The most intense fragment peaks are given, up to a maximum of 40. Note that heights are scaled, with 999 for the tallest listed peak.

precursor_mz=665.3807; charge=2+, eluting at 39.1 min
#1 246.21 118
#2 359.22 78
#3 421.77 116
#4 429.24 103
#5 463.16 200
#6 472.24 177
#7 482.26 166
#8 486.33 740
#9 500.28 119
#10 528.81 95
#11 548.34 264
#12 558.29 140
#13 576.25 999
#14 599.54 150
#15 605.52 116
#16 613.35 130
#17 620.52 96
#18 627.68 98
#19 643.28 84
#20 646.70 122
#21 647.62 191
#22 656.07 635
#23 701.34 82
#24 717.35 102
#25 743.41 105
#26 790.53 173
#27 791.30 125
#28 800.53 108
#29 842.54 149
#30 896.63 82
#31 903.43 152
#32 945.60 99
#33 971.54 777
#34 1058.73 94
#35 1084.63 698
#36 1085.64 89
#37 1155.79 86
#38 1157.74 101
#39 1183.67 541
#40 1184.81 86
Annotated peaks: 246.21: y2 | 421.77: b7^2 | 486.33: a4 or b8^2 | 613.35: b5 | 656.07: parent-18^2 | 717.35: y6 | 842.54: b7 | 903.43: y8 | 971.54: b8 | 1084.63: b9 | 1085.64: b9 iso1 | 1183.67: b10 | 1184.81: b10 iso1
Sequence: (+26)-IMRSVTQEIVK
Estimated confidence: medium, 70%
Could also be: another sequence or form - very low, 30%

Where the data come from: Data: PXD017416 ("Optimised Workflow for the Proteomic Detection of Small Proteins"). Taxon: Bacillus subtilis subsp. subtilis str. 168. Experimental condition: strain: 168 trp+; material: cells (intracellular proteins); extract: Lys-C digest; method: LTQ Orbitrap Elite, CID. Peptide fragmentation: CID. Fragment masses are of low resolution, good to about 0.5 m/z.